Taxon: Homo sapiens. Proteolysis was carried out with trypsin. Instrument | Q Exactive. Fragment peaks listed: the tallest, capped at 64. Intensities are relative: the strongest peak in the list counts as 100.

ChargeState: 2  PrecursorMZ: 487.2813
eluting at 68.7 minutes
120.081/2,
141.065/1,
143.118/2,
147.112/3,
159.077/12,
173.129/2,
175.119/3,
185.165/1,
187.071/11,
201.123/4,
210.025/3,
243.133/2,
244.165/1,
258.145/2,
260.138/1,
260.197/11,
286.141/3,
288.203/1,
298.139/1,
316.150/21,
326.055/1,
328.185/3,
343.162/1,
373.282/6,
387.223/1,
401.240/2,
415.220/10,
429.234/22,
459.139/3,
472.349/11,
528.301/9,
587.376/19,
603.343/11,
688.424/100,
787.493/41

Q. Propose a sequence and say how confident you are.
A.
- DAVTDVIIK (0.99)

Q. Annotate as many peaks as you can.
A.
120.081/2 [?],
141.065/1 [?],
143.118/2 [?],
147.112/3 [y1],
159.077/12 [a2],
173.129/2 [internal VT-CO],
175.119/3 [?],
185.165/1 [?],
187.071/11 [b2],
201.123/4 [internal VT],
210.025/3 [?],
243.133/2 [?],
244.165/1 [?],
258.145/2 [a3],
260.138/1 [?],
260.197/11 [y2],
286.141/3 [b3],
288.203/1 [?],
298.139/1 [internal VTD-H2O],
316.150/21 [internal VTD],
326.055/1 [?],
328.185/3 [internal DVI],
343.162/1 [?],
373.282/6 [y3],
387.223/1 [?],
401.240/2 [?],
415.220/10 [internal VTDV],
429.234/22 [internal TDVI],
459.139/3 [?],
472.349/11 [y4],
528.301/9 [?],
587.376/19 [y5],
603.343/11 [?],
688.424/100 [y6],
787.493/41 [y7]

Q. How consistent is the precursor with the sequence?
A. The calculated m/z comes out at 487.2819, for an error of -1.1 ppm.